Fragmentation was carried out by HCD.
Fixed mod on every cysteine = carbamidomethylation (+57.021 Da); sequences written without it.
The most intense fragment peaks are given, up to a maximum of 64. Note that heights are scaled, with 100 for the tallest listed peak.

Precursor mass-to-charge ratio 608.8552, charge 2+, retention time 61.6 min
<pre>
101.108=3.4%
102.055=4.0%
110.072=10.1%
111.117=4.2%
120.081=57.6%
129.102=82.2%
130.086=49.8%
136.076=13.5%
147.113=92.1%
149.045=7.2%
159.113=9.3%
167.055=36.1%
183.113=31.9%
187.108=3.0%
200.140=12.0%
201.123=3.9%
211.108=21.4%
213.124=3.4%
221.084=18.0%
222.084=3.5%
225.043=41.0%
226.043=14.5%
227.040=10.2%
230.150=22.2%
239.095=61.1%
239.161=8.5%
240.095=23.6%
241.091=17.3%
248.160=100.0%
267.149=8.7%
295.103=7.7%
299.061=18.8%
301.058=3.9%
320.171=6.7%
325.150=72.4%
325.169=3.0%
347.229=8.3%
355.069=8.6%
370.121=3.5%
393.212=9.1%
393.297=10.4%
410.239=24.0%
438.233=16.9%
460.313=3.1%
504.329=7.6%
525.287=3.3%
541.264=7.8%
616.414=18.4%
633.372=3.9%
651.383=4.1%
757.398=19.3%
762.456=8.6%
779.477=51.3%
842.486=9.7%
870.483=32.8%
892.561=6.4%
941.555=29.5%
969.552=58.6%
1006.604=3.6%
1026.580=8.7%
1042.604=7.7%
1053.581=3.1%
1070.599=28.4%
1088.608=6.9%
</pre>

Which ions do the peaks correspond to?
{"y1 +K": 147.113, "y2 +T": 248.160, "y3 +V": 347.229, "y4 +L": 460.313, "y5 +R": 616.414, "y6 +Y": 779.477, "y7 +I": 892.561, "y8 +N": 1006.604, "b2 +(pyro)-QV": 211.108, "b3 +N": 325.150, "b4 +I": 438.233, "b6 +YR": 757.398, "b7 +L": 870.483, "b8 +V": 969.552, "b9 +T": 1070.599, "y1-H2O": 129.102, "y1-NH3": 130.086, "y2-H2O": 230.150, "y6-NH3": 762.456, "b9-NH3": 1053.581, "a2": 183.113, "a4": 410.239, "a7": 842.486, "a8": 941.555, "a9": 1042.604, "internal VT": 201.123, "internal YR": 320.171, "imm K": 101.108, "imm Y": 136.076}

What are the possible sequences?
(pyro)-QVNIYRLVTK (99%)